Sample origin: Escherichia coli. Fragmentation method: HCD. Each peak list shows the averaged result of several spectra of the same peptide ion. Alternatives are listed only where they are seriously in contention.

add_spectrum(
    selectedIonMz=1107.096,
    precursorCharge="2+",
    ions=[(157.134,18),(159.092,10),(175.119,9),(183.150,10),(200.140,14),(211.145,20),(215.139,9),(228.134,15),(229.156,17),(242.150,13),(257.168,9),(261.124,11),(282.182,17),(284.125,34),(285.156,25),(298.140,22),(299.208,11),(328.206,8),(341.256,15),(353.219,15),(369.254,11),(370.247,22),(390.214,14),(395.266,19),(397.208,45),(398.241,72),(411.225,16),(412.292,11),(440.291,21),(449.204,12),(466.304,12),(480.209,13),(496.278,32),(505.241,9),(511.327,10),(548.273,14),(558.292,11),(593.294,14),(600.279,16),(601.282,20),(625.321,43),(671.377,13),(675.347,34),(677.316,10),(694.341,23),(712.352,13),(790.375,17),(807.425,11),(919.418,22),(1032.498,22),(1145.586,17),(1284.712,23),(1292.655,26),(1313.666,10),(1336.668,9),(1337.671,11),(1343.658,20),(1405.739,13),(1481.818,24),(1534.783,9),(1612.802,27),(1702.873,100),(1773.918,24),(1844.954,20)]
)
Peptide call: LAAIAAPAEIFLLEDGIDGWK
Conf.: 99%
Alternative assignments: none
Bonds covered: 13 of 20 | Source protein: Thiosulfate sulfurtransferase YgaP (ygaP, P55734) | Position in protein: 77-97
What each peak is:
| m/z | ion |
|---|---|
| 157.134 | a2 |
| 159.092 | immonium W |
| 298.140 | PAE internal |
| 341.256 | a4 |
| 353.219 | IAAP internal |
| 369.254 | b4 |
| 390.214 | y3 |
| 411.225 | PAEI internal |
| 412.292 | a5 |
| 440.291 | b5 |
| 505.241 | y4 |
| 511.327 | b6 |
| 558.292 | PAEIF internal |
| 671.377 | PAEIFL internal |
| 675.347 | y6 |
| 790.375 | y7 |
| 919.418 | y8 |
| 1032.498 | y9 |
| 1145.586 | y10 |
| 1292.655 | y11 |
| 1405.739 | y12 |
| 1534.783 | y13 |
| 1702.873 | y15 |
| 1773.918 | y16 |
| 1844.954 | y17 |